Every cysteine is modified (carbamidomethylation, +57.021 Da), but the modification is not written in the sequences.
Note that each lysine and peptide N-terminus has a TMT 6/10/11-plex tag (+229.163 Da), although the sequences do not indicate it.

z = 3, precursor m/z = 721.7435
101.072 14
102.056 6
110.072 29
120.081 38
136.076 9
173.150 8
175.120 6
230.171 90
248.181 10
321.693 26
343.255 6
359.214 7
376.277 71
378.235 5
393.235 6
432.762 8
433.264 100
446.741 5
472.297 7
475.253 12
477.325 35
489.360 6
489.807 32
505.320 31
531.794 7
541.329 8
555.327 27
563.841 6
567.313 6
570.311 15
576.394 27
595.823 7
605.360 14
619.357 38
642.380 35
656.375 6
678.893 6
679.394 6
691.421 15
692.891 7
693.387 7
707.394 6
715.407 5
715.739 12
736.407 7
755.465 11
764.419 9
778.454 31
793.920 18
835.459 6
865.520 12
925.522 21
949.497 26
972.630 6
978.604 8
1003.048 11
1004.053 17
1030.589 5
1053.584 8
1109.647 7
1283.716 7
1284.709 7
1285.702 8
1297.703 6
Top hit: YINSGAGGLAGAFIHEK (probable)
PTMs: only the fixed ones
Monoisotopic mass: 2162.1890 Da
Bond coverage: 10 of 16
Taxon: Oreochromis niloticus
Stretches of unproven order: I2-S4, L9-A10, G11-F13
Peak annotations: E immonium = 102.056; H immonium = 110.072; F immonium = 120.081; Y immonium = 136.076; whole tag = 230.171; y3^2+ = 321.693; y1 = 376.277; y4^2+ = 378.235; b1 = 393.235; y2 = 505.320; y3 = 642.380; y11-NH3^2+ = 656.375; b4 = 707.394; p-H2O^3+ = 715.739; y4 = 755.465; b5 = 764.419; b6 = 835.459; b8 = 949.497; y7 = 1030.589
Likely co-fragmented peptide: KYDLMQFSDVTK [z=3] - y2 = 477.325; y3 = 576.394; y4 = 691.421; y5 = 778.454; b3 = 865.520; y6 = 925.522; b4 = 978.604; y7 = 1053.584; b5 = 1109.647; y9 = 1297.703

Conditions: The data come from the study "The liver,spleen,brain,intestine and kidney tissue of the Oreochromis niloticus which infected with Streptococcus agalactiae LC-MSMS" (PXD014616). The sample is from Oreochromis niloticus niloticus. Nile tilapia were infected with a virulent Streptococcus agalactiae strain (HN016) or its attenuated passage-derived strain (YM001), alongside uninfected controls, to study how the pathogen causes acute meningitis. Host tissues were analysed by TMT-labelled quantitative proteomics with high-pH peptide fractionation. Tissue lysis in urea/SDS, reduction, alkylation, trypsin digestion, TMT labelling, pooling, high-pH reversed-phase fractionation, then nanoLC C18 with Q Exactive MS/MS (m/z 350-1300). The sample: fraction: 5. Enzyme: trypsin. The fragmentation method was HCD, and the measurements were made on Q Exactive.